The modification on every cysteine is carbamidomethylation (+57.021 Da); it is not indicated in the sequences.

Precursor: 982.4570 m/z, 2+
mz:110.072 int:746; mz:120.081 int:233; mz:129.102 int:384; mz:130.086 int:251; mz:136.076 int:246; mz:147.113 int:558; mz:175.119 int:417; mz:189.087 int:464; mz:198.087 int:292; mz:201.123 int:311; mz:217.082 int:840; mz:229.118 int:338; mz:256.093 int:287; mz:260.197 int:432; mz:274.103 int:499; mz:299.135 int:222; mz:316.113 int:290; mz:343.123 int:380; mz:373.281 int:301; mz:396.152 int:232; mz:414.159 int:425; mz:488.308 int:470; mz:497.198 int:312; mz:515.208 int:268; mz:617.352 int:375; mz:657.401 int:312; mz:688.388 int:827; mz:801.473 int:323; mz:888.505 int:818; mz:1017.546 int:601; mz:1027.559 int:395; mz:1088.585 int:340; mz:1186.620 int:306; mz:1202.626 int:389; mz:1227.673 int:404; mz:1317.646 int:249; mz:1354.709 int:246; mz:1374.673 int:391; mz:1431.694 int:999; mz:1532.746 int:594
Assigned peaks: {"y1 +K": 147.113, "y2 +L": 260.197, "y3 +L": 373.281, "y4 +D": 488.308, "y5 +E": 617.352, "y6 +A": 688.388, "y7 +L": 801.473, "y8 +S": 888.505, "y9 +E": 1017.546, "y10 +A": 1088.585, "y11 +N": 1202.626, "y12 +D": 1317.646, "y13 +G": 1374.673, "y14 +G": 1431.694, "y15 +T": 1532.746, "b2 +SE": 217.082, "b3 +G": 274.103, "y1-H2O": 129.102, "y1-NH3": 130.086, "b3-H2O": 256.093, "b4-H2O": 343.123, "b5-H2O": 414.159, "b6-H2O": 515.208, "a2": 189.087, "internal-SL": 201.123, "internal-DL": 229.118, "internal-AED": 316.113}
ID: SEGSATGGDNAESLAEDLLK
Assignment confidence: confident
Elemental formula: C79H130N22O36; Monoisotopic mass: 1962.9018 Da; Precursor mass error: -1.2 ppm; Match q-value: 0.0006; From protein: Lysine-specific demethylase 6A isoform X1 (LOC118279250, A0A9R0DX30); Species: Spodoptera frugiperda; Measured neutral mass: 1962.899 Da; Residues the ladder does not order: S1-E2, S4-A5

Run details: The study's record names Spodoptera frugiperda and Trichoplusia ni. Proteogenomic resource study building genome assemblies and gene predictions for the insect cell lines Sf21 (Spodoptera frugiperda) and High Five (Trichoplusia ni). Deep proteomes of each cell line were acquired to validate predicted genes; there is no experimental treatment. Sample details: strain: Sf21; material: cells; extract: tryptic peptides, high pH reversed-phase prefractionated; method: MaxQuant Andromeda peak list, HCD FTMS. Digestion was done with trypsin. Fragment m/z values are singly charged equivalents where a charge could be assigned, and as recorded otherwise.